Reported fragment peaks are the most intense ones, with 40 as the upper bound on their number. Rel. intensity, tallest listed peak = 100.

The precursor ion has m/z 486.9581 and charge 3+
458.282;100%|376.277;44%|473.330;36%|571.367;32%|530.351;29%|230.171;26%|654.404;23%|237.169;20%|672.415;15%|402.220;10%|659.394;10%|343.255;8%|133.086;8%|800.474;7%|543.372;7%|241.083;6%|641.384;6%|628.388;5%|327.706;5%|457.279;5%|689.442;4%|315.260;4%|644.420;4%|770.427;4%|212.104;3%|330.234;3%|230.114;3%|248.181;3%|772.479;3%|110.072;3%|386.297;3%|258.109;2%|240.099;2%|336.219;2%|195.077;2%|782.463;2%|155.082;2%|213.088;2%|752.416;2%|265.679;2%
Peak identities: 376.277 -> y1 +K[+229.1629]; 473.330 -> y2 +P; 237.169 -> y2 2+; 530.351 -> y3 +G; 265.679 -> y3 2+; 659.394 -> y4 +E; 343.255 -> b1 +[+229.1629]-L; 458.282 -> b2 +N[+0.9840]; 571.367 -> b3 +I; 672.415 -> b4 +T; 800.474 -> b5 +Q; 641.384 -> y4-H2O; 770.427 -> y5-NH3; 654.404 -> b4-H2O; 782.463 -> b5-H2O; 315.260 -> a1; 543.372 -> a3; 644.420 -> a4; 772.479 -> a5; 155.082 -> int. GP; 212.104 -> int. TQ-H2O; 230.114 -> int. TQ; 240.099 -> int. QE-H2O; 258.109 -> int. QE; 230.171 -> cleaved tag
Call: [+229.1629]-LN[+0.9840]ITQEGPK[+229.1629], 0.99
Mods: a TMT 6/10/11-plex tag on the N-terminus, deamidation on N2 and a TMT 6/10/11-plex tag on K9
Formula: C59[13C]8H113N13[15N]2O20
Error: +2.0 ppm
Cleavages seen: 8 of 8
Taxon: Mus musculus
Stretches of unproven order: none

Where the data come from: The sample was sourced from Mus musculus. Conditions of this sample: strain: C57BL/6J; material: pancreatic islets.